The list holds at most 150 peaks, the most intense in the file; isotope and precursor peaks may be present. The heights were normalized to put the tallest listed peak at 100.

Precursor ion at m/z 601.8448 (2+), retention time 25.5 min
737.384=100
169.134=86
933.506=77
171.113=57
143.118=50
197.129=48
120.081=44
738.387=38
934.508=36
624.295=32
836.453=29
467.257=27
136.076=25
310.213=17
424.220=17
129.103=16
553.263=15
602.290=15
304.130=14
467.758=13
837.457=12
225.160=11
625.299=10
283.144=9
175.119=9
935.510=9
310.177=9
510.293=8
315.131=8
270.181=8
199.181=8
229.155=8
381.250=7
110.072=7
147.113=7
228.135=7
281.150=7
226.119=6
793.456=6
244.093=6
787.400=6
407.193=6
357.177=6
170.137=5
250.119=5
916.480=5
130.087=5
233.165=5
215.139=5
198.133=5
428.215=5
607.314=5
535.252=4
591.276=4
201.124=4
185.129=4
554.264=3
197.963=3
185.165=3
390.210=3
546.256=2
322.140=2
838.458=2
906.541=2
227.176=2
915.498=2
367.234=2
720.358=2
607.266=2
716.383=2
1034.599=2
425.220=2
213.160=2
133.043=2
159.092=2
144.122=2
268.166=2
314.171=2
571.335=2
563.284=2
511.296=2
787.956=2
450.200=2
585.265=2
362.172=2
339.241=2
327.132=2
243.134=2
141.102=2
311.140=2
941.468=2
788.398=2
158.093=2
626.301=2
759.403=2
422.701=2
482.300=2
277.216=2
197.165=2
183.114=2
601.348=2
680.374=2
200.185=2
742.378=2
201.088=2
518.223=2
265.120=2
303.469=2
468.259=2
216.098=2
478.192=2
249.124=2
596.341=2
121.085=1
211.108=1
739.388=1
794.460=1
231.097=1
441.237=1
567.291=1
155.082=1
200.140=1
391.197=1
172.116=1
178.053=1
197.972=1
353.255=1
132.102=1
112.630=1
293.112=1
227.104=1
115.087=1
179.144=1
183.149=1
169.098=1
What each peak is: 129.103 y1-H2O+, 130.087 y1-NH3+, 136.076 imm. Y, 143.118 a2+, 144.122 a2+ iso1, 147.113 y1+, 169.134 internal VP-CO, 170.137 internal VP-CO iso1, 171.113 b2+, 172.116 b2+ iso1, 185.129 internal LA, 185.165 internal LV-CO, 197.129 internal VP, 201.088 internal AE, 213.160 internal LV, 216.098 internal EN-CO, 244.093 internal EN, 270.181 b3+, 310.177 y2+, 310.213 internal LVP, 314.171 internal LAE, 315.131 internal AEN, 339.241 a4+, 367.234 b4+, 381.250 internal PVLA, 407.193 y3-NH3+, 424.220 y3+, 425.220 y3+ iso1, 428.215 internal LAEN, 467.257 y8++, 467.758 y8++ iso1, 468.259 y8++ iso2, 478.192 internal AENY, 510.293 internal PVLAE, 511.296 internal PVLAE iso1, 535.252 y4-H2O+, 553.263 y4+, 554.264 y4+ iso1, 624.295 y5+, 625.299 y5+ iso1, 626.301 y5+ iso2, 720.358 y6-NH3+, 737.384 y6+, 738.387 y6+ iso1, 739.388 y6+ iso2, 836.453 y7+, 837.457 y7+ iso1, 838.458 y7+ iso2, 915.498 y8-H2O+, 916.480 y8-NH3+, 933.506 y8+, 934.508 y8+ iso1, 935.510 y8+ iso2
Peptide call: GLVPVLAENYK, 0.99
Matched intensity: 74%
Cleavages seen: 9 of 10
Measured neutral mass: 1201.675 Da
Peptide ends: one end was not made by the enzyme

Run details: Sampled organism(s): Homo sapiens. Conditions of this sample: material: sputum. Cleavage enzyme: trypsin. For these measurements the instrument was Q Exactive HF.